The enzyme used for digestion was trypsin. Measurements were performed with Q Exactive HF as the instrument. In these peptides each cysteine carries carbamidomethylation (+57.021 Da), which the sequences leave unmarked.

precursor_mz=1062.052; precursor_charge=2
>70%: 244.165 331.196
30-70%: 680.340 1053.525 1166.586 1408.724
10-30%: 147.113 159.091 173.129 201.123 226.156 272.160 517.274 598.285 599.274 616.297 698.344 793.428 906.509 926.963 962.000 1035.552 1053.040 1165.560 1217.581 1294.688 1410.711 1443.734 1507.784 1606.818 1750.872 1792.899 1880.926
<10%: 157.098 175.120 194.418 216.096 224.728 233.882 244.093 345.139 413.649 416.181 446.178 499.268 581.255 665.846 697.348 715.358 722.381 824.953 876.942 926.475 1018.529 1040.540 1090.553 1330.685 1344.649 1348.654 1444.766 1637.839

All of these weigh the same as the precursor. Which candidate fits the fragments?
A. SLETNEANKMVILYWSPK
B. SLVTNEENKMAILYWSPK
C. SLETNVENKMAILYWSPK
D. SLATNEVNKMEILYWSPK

Option D: SLATNEVNKMEILYWSPK. Ion matches (b and y): 17 for A, 17 for B, 17 for C and 27 for D.

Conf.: very likely
Peak annotations: 147.11 = y1; 159.09 = immonium W; 173.13 = a2; 201.12 = b2; 216.10 = internal TN; 226.16 = y2-H2O; 244.09 = internal NE; 244.17 = y2; 272.16 = b3; 331.20 = y3; 345.14 = internal TNE; 499.27 = y4-H2O; 517.27 = y4; 598.29 = b6-H2O; 599.27 = b6-NH3; 616.30 = b6; 665.85 = b12^2; 680.34 = y5; 697.35 = b7-H2O; 698.34 = b7-NH3; 715.36 = b7; 722.38 = b13^2; 793.43 = y6; 906.51 = y7; 926.48 = y15^2; 962.00 = y16^2; 1018.53 = y17^2; 1035.55 = y8; 1053.04 = p-H2O^2; 1053.53 = p-NH3^2; 1166.59 = y9; 1217.58 = b11; 1294.69 = y10; 1330.69 = b12; 1408.72 = y11; 1443.73 = b13; 1507.78 = y12; 1606.82 = b14; 1750.87 = y14; 1792.90 = b15